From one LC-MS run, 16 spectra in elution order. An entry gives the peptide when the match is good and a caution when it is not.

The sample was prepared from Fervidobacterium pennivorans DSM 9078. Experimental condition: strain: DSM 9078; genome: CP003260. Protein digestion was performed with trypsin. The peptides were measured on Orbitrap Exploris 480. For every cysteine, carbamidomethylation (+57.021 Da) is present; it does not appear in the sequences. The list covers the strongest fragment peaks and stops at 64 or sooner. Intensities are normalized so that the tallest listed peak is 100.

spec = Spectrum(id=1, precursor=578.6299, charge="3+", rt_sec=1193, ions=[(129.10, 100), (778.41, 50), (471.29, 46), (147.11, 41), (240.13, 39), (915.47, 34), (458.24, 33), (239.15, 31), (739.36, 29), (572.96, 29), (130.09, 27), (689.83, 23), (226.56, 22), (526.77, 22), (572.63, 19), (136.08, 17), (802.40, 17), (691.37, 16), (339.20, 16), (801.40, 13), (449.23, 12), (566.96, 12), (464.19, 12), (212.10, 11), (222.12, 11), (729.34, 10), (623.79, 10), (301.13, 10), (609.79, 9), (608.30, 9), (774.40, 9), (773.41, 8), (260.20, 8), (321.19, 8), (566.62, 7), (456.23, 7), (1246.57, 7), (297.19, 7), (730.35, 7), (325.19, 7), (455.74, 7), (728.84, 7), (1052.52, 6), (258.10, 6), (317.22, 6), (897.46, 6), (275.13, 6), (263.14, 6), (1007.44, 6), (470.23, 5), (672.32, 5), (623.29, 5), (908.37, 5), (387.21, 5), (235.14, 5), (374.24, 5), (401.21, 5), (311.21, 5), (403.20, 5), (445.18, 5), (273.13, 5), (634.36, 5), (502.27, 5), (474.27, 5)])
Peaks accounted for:
mz,ion
147.11,y1 +K
260.20,y2 +L
317.22,y3 +G
374.24,y4 +G
471.29,y5 +P
634.36,y6 +Y
691.37,y7 +G
778.41,y8 +S
915.47,y9 +H
458.24,y9^2
1052.52,y10 +H
526.77,y10^2
608.30,y11^2 +Y
689.83,y12^2 +Y
739.36,y13^2 +V
129.10,y1-18
130.09,y1-17
897.46,y9-18
449.23,y9-18^2
730.35,y13-18^2
239.15,b2-18
240.13,b2-17
339.20,b3-17
502.27,b4-17
801.40,b6-18
401.21,b6-18^2
1246.57,b10-17
623.29,b10-18^2
623.79,b10-17^2
728.84,b13-18^2
729.34,b13-17^2
572.63,precursor-18^3
572.96,precursor-17^3
212.10,internal PGG
235.14,internal VY-28
263.14,internal VY
273.13,internal YH-28
275.13,internal HH
301.13,internal YH
325.19,internal PGGL
445.18,internal HSGY
464.19,internal YYH
136.08,immonium Y
Sequences that fit:
  QKVYYHHSGYPGGLK: very strong
Mods: none; Calculated monoisotopic mass: 1732.8685 Da; Precursor mass error: -0.4 ppm; Observed mass: 1732.868 Da

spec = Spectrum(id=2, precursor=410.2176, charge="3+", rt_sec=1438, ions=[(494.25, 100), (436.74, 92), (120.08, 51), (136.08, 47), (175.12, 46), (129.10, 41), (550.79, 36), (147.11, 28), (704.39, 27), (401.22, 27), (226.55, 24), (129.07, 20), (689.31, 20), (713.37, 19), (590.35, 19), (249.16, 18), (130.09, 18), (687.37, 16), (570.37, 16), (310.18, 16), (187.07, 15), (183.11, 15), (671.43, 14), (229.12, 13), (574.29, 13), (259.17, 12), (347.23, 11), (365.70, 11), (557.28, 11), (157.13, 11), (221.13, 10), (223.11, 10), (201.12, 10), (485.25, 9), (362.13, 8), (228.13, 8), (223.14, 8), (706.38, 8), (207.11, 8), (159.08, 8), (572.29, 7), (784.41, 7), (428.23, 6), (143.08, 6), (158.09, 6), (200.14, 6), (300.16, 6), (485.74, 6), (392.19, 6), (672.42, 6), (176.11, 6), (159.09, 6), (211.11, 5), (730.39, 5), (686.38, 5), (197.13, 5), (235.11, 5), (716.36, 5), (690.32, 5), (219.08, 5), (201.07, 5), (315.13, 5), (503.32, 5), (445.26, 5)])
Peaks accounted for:
mz,ion
175.12,y1 +R
445.26,y3 +NR
223.14,y3^2
730.39,y6 +GVE
365.70,y6^2
401.22,y7^2 +A
436.74,y8^2 +A
494.25,y9^2 +D
550.79,y10^2 +L
129.07,b2 +GA
158.09,y1-17
557.28,y4-17
713.37,y6-17
784.41,y7-17
485.25,y9-18^2
485.74,y9-17^2
143.08,internal AA
159.08,internal DA-28
187.07,internal DA
300.16,internal ALD
315.13,internal DAAG
Sequences that fit:
  GALDAAGVENRR: very strong
Mods: none; Calculated monoisotopic mass: 1227.6320 Da; Precursor mass error: -0.8 ppm; Observed mass: 1227.631 Da
Apparently also in the isolation window: INSGVSIK, charge 2, m/z 409.24; its peaks: y1 147.11, b2 228.13, y3 347.23, y5 503.32, y6 590.35, y7 704.39

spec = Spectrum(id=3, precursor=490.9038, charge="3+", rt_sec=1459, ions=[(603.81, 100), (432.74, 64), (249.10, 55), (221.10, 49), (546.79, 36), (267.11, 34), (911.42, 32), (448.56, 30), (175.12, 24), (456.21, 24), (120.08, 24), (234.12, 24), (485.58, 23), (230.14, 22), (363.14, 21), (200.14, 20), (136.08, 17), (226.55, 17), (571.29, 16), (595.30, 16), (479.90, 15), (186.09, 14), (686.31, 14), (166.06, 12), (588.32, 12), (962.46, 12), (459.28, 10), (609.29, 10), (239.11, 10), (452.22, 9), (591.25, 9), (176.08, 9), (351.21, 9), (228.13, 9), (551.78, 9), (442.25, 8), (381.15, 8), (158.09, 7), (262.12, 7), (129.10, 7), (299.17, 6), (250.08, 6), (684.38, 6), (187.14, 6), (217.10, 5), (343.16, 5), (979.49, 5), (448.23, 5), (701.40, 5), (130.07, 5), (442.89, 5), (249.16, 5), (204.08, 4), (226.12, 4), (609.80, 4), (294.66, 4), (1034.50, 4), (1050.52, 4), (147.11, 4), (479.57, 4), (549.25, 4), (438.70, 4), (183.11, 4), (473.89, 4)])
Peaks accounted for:
mz,ion
147.11,y1 +K
549.25,y5
686.31,y6 +H
911.42,y8 +PQ
456.21,y8^2
262.12,b2 +NF
129.10,y1-18
234.12,a2
120.08,immonium F
Sequences that fit:
  NFNAIPQHEGSEK: strong
Mods: none; Calculated monoisotopic mass: 1469.6899 Da; Precursor mass error: -0.2 ppm; Observed mass: 1469.690 Da
Apparently also in the isolation window: EHNIDYIEAGRR, charge 3, m/z 491.58; its peaks: y1 175.12, b2 267.11, b3 381.15, y4 459.28, y5 588.32, y6 701.40, y8 979.49

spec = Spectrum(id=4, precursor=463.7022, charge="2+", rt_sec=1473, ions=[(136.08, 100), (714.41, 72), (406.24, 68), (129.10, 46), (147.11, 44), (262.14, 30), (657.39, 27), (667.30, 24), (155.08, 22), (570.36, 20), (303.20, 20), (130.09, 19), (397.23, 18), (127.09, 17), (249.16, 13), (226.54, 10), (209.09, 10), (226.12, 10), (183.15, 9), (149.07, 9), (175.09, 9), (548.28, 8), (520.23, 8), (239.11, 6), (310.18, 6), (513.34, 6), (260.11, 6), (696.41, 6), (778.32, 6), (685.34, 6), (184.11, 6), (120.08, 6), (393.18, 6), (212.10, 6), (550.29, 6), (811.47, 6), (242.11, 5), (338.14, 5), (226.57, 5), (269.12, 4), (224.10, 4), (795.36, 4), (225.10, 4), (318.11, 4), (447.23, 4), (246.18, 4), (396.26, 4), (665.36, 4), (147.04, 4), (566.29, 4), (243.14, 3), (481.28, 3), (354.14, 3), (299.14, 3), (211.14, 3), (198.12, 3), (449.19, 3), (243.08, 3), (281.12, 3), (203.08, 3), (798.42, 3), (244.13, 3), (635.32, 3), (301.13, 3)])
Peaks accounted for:
mz,ion
449.19,y3 +NCR
520.23,y4 +A
667.30,y5 +F
795.36,y6 +Q
260.11,b2 +MQ
778.32,y6-17
243.08,b2-17
120.08,immonium F
Sequences that fit:
  MQFANCR: strong
Mods: only the fixed ones; Calculated monoisotopic mass: 925.3898 Da; Precursor mass error: +0.0 ppm; Observed mass: 925.390 Da

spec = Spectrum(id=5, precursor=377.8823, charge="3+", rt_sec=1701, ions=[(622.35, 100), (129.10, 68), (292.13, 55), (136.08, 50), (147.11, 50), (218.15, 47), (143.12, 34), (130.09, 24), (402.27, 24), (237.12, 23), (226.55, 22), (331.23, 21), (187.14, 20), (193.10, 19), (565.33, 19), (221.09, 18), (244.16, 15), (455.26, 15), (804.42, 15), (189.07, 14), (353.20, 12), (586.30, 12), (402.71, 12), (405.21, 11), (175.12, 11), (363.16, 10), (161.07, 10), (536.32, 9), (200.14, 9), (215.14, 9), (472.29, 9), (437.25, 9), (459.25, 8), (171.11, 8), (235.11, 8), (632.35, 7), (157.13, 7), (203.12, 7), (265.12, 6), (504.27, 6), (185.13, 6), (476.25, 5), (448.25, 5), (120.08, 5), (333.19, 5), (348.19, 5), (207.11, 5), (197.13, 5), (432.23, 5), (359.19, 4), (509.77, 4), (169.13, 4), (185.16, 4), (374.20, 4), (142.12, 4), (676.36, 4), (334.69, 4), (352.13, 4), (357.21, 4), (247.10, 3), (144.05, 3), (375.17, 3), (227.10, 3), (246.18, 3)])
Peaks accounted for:
mz,ion
175.12,y1 +R
504.27,y4 +ESI
374.20,y6^2 +DK
804.42,y7 +G
402.71,y7^2
459.25,y8^2 +I
215.14,b2 +LT
197.13,b2-18
187.14,a2
Sequences that fit:
  LTIGDKESIR: strong
Mods: none; Calculated monoisotopic mass: 1130.6295 Da; Precursor mass error: -3.9 ppm; Observed mass: 1130.625 Da

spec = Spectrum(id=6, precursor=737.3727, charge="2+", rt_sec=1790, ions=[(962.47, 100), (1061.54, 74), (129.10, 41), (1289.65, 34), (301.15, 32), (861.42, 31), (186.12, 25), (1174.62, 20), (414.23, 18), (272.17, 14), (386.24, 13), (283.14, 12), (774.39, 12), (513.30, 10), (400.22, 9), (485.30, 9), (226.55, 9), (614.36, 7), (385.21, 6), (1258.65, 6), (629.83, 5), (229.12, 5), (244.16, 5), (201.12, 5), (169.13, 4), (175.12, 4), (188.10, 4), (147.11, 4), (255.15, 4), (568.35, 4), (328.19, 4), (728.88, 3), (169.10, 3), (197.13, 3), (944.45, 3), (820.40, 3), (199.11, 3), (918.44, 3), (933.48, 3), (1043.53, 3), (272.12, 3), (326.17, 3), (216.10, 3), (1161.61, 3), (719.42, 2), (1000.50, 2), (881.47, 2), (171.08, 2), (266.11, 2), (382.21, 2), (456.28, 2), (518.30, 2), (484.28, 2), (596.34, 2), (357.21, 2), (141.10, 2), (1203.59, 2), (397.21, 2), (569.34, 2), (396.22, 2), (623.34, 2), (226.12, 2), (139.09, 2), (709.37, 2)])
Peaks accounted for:
mz,ion
147.11,y1 +K
820.40,y7
933.48,y8 +L
1161.61,y10 +VE
1258.65,y11 +P
629.83,y11^2
216.10,b2 +NT
129.10,y1-18
188.10,a2
Sequences that fit:
  NTPVELSEDDVKK: strong
Mods: none; Calculated monoisotopic mass: 1472.7359 Da; Precursor mass error: -3.4 ppm; Observed mass: 1472.731 Da

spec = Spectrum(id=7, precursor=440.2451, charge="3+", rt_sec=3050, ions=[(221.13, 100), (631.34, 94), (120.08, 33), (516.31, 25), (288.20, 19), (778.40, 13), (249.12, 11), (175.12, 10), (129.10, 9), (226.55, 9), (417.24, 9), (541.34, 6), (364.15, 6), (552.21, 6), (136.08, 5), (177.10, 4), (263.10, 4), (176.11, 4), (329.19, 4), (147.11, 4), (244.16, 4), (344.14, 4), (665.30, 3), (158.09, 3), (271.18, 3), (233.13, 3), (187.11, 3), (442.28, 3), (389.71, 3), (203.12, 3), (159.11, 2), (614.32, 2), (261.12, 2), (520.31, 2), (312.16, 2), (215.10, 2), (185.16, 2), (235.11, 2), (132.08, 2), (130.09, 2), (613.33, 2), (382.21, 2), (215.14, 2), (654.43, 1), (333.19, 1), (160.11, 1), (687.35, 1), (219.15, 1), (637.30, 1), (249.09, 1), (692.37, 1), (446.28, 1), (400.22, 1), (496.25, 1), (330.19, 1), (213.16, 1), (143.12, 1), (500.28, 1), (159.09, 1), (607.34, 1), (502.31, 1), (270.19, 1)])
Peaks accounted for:
mz,ion
175.12,y1 +R
329.19,y3 +PG
442.28,y4 +L
541.34,y5 +V
271.18,y5^2
654.43,y6 +L
552.21,b5
665.30,b6 +I
158.09,y1-17
312.16,y3-17
637.30,a6
Sequences that fit:
  HNDANILVLPGR: strong
Mods: none; Calculated monoisotopic mass: 1317.7153 Da; Precursor mass error: -1.4 ppm; Observed mass: 1317.713 Da

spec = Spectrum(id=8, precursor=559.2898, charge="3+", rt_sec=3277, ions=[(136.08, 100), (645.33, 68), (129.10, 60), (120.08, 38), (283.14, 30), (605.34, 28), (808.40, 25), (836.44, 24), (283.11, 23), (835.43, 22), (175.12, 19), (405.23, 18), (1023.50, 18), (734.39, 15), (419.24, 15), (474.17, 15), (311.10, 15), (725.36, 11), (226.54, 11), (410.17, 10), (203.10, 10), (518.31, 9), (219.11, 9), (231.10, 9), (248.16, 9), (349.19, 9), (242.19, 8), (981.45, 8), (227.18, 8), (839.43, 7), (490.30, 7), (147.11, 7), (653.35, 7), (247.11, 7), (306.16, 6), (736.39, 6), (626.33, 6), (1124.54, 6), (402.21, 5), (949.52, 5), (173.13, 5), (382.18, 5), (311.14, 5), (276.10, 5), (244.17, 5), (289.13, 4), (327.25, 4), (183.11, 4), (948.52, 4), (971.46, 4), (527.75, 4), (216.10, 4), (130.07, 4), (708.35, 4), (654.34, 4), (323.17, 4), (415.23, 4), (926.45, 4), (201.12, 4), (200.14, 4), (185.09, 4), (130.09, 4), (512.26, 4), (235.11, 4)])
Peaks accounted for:
mz,ion
147.11,y1 +K
248.16,y2 +T
490.30,y4 +LE
653.35,y5 +Y
839.43,y7 +GE
926.45,y8 +S
1124.54,y10 +TP
311.14,b2 +YF
1023.50,b9
512.26,b9^2
129.10,y1-18
130.09,y1-17
283.14,a2
120.08,immonium F
136.08,immonium Y
Sequences that fit:
  YFLKTPSGEYLETK: very strong
Mods: none; Calculated monoisotopic mass: 1674.8505 Da; Precursor mass error: -1.7 ppm; Observed mass: 1674.848 Da
Apparently also in the isolation window: FYKNTAITESIVMR, charge 3, m/z 558.29; its peaks: y1 175.12, y2 306.16, y3 405.23, y4 518.31, y5 605.34, b6 725.36, y6 734.39, y7 835.43, y8 948.52

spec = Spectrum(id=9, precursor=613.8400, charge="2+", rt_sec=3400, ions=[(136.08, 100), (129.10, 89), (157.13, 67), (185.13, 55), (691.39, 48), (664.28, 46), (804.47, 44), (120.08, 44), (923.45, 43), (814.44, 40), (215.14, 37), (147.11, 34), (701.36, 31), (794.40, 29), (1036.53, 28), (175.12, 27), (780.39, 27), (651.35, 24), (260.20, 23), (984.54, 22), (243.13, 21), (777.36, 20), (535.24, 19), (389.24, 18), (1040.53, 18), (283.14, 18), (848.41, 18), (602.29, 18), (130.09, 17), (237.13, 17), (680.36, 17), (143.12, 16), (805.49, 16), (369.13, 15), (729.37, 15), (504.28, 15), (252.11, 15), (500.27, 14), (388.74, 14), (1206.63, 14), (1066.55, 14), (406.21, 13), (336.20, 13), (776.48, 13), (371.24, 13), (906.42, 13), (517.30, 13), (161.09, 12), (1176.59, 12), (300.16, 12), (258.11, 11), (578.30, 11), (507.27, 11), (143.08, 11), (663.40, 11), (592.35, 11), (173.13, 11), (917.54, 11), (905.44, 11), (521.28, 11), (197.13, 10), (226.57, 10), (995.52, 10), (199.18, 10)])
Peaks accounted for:
mz,ion
175.12,y1 +R
602.29,y5
701.36,y6 +V
814.44,y7 +I
984.54,y9 +GI
243.13,b2 +EI
300.16,b3 +G
215.14,a2
Sequences that fit:
  EIGIIVSPENR: strong
Mods: none; Calculated monoisotopic mass: 1225.6667 Da; Precursor mass error: -1.0 ppm; Observed mass: 1225.665 Da

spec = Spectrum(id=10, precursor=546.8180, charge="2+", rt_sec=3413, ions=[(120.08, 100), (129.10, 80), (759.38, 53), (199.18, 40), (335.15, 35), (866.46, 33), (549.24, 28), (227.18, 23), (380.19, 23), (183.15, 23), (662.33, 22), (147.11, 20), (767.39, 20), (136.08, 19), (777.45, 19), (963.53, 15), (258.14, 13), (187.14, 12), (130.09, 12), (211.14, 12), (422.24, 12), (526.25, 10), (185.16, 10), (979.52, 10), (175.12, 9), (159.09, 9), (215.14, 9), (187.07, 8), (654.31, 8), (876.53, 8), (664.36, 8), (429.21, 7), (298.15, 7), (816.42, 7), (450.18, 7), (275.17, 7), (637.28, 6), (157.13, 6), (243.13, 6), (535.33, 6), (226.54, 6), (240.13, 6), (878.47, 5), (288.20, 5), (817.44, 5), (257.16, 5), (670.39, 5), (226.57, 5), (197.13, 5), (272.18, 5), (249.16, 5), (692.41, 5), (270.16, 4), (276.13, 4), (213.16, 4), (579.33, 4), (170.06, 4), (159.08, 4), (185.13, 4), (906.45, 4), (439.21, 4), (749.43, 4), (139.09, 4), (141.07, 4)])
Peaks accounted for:
mz,ion
147.11,y1 +K
439.21,y3 +YE
526.25,y4 +S
654.31,y5 +Q
767.39,y6 +L
866.46,y7 +V
227.18,b2 +LL
129.10,y1-18
130.09,y1-17
258.14,y2-18
637.28,y5-17
199.18,a2
136.08,immonium Y
Sequences that fit:
  LLVLQSYEK: very strong
Mods: none; Calculated monoisotopic mass: 1091.6227 Da; Precursor mass error: -1.1 ppm; Observed mass: 1091.621 Da
Apparently also in the isolation window: KWIEIFQK, charge 2, m/z 546.32; its peaks: y2 275.17, y3 422.24, y4 535.33, y5 664.36, b5 670.39, y6 777.45, y7 963.53

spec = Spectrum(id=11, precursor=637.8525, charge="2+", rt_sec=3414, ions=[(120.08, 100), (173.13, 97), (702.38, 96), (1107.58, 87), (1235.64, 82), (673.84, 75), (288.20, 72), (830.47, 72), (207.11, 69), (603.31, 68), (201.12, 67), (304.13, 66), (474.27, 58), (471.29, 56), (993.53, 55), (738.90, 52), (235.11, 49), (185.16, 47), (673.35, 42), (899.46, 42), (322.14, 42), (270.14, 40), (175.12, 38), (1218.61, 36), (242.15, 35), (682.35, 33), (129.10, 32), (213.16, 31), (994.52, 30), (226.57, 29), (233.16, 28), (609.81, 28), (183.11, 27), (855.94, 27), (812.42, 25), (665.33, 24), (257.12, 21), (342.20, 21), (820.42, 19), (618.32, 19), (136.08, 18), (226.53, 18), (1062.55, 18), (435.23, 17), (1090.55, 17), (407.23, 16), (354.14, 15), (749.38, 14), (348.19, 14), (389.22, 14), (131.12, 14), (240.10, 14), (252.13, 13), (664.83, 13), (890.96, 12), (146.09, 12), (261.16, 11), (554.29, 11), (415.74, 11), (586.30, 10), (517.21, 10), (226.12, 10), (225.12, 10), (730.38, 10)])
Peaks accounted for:
mz,ion
471.29,y4
749.38,y6 +YD
820.42,y7 +A
1062.55,y9 +EL
213.16,b2 +IV
342.20,b3 +E
129.10,y1-18
185.16,a2
136.08,immonium Y
Sequences that fit:
  IVELAYDPQVK: strong
Mods: none; Calculated monoisotopic mass: 1273.6918 Da; Precursor mass error: -1.1 ppm; Observed mass: 1273.690 Da
Apparently also in the isolation window: ISSFIQQNYKVEGELR, charge 3, m/z 637.67; its peaks: y1 175.12, b2 201.12, y2 288.20, b4 435.23, y4 474.27, y5 603.31, y6 702.38, y7 830.47, y8 993.53, y9 1107.58, y10 1235.64

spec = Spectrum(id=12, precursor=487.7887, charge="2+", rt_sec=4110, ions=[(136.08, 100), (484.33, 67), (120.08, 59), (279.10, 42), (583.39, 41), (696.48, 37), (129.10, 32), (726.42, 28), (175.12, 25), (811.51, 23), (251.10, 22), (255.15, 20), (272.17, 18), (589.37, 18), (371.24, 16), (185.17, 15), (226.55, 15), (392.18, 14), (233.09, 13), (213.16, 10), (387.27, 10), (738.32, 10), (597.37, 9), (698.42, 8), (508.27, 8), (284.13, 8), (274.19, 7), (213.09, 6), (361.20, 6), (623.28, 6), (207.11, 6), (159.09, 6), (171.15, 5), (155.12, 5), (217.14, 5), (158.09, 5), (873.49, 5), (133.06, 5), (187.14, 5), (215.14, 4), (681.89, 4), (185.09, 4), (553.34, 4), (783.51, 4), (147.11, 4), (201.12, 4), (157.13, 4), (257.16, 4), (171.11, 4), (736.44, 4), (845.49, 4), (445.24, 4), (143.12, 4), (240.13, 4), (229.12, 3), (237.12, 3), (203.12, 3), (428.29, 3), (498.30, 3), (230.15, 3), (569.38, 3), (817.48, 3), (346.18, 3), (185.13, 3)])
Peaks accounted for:
mz,ion
175.12,y1 +R
272.17,y2 +P
371.24,y3 +V
484.33,y4 +L
583.39,y5 +V
696.48,y6 +L
811.51,y7 +D
279.10,b2 +YD
392.18,b3 +L
158.09,y1-17
255.15,y2-17
251.10,a2
185.17,internal LV-28
201.12,internal DL-28
213.16,internal LV
229.12,internal DL
136.08,immonium Y
Sequences that fit:
  YDLVLVPR: very strong
Mods: none; Calculated monoisotopic mass: 973.5597 Da; Precursor mass error: +3.3 ppm; Observed mass: 973.563 Da
Apparently also in the isolation window: VVRIEEFTTLVR, charge 3, m/z 487.95; its peaks: y2 274.19, y3 387.27, y5 589.37, b5 597.37, b6 726.42, y6 736.44, b7 873.49

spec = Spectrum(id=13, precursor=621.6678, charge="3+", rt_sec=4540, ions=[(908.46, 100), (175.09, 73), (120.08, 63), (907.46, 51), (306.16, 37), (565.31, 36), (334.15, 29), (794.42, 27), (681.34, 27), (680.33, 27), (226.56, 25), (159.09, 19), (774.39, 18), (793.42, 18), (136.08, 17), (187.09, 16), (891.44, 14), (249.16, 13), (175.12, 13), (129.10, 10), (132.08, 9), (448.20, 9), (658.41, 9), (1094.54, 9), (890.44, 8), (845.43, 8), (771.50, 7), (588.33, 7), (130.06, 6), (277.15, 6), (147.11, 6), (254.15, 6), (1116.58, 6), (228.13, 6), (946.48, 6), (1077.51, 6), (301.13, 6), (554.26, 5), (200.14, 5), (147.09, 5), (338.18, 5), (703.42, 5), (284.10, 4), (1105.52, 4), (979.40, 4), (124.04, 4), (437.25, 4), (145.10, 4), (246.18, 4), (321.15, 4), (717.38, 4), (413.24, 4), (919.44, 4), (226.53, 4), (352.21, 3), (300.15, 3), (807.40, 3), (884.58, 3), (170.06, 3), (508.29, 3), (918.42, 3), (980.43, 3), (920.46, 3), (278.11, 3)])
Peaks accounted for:
mz,ion
147.11,y1 +K
246.18,y2 +V
658.41,y6
771.50,y7 +I
884.58,y8 +I
979.40,b8
129.10,y1-18
Sequences that fit:
  GMKEKEM(+15.99)EIIADLIVK: moderate
  GM(+15.99)KEKEMEIIADLIVK: very weak
These differ only in where the modification sits.
Observed mass: 1861.982 Da
Apparently also in the isolation window: FWNLDGAVYR, charge 2, m/z 620.81; its peaks: b2 334.15, y2 338.18, y3 437.25, b3 448.20, y4 508.29, y5 565.31, y6 680.33, y7 793.42, y8 907.46

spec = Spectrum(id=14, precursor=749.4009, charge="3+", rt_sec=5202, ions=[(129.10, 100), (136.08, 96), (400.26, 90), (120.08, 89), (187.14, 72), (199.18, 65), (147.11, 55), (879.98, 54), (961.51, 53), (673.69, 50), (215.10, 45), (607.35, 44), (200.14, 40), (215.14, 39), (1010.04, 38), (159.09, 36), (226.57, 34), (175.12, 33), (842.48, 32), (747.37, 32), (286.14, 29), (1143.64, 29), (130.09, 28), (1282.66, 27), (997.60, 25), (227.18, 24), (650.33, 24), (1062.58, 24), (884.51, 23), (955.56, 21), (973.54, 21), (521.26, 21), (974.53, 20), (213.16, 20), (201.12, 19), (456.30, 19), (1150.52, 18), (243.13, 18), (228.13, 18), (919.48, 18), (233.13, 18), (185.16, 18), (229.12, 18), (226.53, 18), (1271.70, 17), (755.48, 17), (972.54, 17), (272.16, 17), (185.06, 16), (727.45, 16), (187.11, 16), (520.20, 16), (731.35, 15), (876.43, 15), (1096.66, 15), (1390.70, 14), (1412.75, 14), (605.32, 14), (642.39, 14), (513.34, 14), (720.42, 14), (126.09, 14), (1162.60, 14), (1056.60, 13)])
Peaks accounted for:
mz,ion
147.11,y1 +K
400.26,y4 +PGV
513.34,y5 +I
642.39,y6 +E
884.51,y8 +EL
997.60,y9 +L
1096.66,y10 +V
215.10,b2 +VD
286.14,b3 +A
1150.52,b10
129.10,y1-18
130.09,y1-17
187.11,a2
136.08,immonium Y
Sequences that fit:
  VDAYETEDKVVLELEIPGVK: strong
Mods: none; Calculated monoisotopic mass: 2245.1729 Da; Precursor mass error: +3.5 ppm; Observed mass: 2245.181 Da

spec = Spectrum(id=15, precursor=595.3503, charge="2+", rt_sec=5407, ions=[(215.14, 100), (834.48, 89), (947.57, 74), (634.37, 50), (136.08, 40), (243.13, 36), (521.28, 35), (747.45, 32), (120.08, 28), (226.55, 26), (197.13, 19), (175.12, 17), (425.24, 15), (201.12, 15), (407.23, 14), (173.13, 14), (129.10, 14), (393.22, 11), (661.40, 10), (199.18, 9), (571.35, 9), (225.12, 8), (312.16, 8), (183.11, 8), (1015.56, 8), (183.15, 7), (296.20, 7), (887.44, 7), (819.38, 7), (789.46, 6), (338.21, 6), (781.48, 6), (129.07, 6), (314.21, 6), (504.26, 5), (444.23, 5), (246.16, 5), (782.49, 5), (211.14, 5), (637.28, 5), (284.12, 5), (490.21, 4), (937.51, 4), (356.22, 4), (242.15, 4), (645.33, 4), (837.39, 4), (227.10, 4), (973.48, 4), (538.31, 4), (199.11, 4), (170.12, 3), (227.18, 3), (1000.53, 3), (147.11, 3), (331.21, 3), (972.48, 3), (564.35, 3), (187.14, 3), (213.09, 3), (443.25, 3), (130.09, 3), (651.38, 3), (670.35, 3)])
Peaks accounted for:
mz,ion
175.12,y1 +R
246.16,y2 +A
393.22,y3 +F
521.28,y4 +Q
634.37,y5 +I
747.45,y6 +L
834.48,y7 +S
947.57,y8 +L
243.13,b2 +EI
356.22,b3 +L
443.25,b4 +S
504.26,y4-17
225.12,b2-18
338.21,b3-18
425.24,b4-18
215.14,a2
173.13,internal LS-28
183.11,internal LS-18
199.18,internal IL-28
201.12,internal LS
227.18,internal IL
242.15,internal IQ
296.20,internal ILS-18
314.21,internal ILS
120.08,immonium F
Sequences that fit:
  EILSLIQFAR: very strong
Mods: none; Calculated monoisotopic mass: 1188.6867 Da; Precursor mass error: -0.5 ppm; Observed mass: 1188.686 Da
Apparently also in the isolation window: SRMDFLSYPLPDVLK, charge 3, m/z 594.31; its peaks: y1 147.11, b4 490.21, y5 571.35, b5 637.28, y7 781.48, b7 837.39

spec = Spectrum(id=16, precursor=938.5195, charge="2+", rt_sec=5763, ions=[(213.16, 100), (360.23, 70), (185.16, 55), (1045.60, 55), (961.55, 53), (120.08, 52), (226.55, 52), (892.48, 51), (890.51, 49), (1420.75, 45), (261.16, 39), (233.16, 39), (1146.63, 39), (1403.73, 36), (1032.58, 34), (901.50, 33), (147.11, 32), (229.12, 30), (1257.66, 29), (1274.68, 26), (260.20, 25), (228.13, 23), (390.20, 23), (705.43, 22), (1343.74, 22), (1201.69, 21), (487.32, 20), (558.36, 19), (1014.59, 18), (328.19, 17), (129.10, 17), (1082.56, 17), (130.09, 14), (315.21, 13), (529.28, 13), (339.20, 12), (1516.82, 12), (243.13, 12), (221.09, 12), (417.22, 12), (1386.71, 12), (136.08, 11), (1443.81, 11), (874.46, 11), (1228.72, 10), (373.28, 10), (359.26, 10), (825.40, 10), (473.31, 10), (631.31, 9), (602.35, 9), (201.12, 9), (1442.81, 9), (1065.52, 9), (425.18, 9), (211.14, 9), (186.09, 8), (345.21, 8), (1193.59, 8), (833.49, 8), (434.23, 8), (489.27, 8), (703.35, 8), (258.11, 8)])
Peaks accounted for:
mz,ion
147.11,y1 +K
260.20,y2 +I
373.28,y3 +L
487.32,y4 +N
558.36,y5 +A
705.43,y6 +F
833.49,y7 +Q
890.51,y8 +G
961.55,y9 +A
1032.58,y10 +A
1146.63,y11 +N
1274.68,y12 +Q
1403.73,y13 +E
1516.82,y14 +L
213.16,b2 +VI
360.23,b3 +F
473.31,b4 +L
602.35,b5 +E
129.10,y1-18
130.09,y1-17
1257.66,y12-17
1386.71,y13-17
185.16,a2
186.09,internal NA
228.13,internal NL
233.16,internal IF-28
243.13,internal LE
258.11,internal EQ
261.16,internal IF
390.20,internal FLE
120.08,immonium F
Sequences that fit:
  VIFLEQNAAGQFANLIK: very strong
Mods: none; Calculated monoisotopic mass: 1875.0254 Da; Precursor mass error: -0.5 ppm; Observed mass: 1875.024 Da
Apparently also in the isolation window: YGLTVDTLIGQEDIVIK, charge 2, m/z 939.02; its peaks: b2 221.09, y3 359.26, y8 901.50, y11 1228.72, y12 1343.74, y13 1442.81